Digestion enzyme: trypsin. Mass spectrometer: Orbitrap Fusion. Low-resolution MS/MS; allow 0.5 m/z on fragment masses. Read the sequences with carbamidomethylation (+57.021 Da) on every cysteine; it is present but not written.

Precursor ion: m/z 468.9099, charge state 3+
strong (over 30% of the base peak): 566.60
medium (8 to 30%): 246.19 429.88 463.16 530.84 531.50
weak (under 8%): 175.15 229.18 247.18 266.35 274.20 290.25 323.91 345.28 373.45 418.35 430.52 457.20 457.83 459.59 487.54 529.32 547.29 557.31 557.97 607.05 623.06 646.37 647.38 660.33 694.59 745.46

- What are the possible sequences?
  CLASDIVDLKDR (firm, 99%)

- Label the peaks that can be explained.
  566.60 -> y10²⁺, 463.16 -> p-H2O³⁺, 246.19 -> a2, 530.84 -> y9²⁺, 531.50 -> y4, 429.88 -> y7²⁺, 274.20 -> b2, 266.35 -> y4²⁺, 646.37 -> y5, 487.54 -> y8²⁺, 623.06 -> y11²⁺, 345.28 -> b3, 373.45 -> y6²⁺, 418.35 -> y3, 745.46 -> y6, 660.33 -> b6, 647.38 -> y5 13C

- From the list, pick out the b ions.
  b2, b3 and b6.

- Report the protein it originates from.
  Formate--tetrahydrofolate ligase (fhs, A0AAC9QSG9), residues 208 to 219; number of other genes with the same peptide: 2.

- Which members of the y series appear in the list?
  y3, y4, y5, y6, y7, y8, y9, y10 and y11.

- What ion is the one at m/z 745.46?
  m/z 745.46: y6, the last 6 residues (VDLKDR), charge 1+.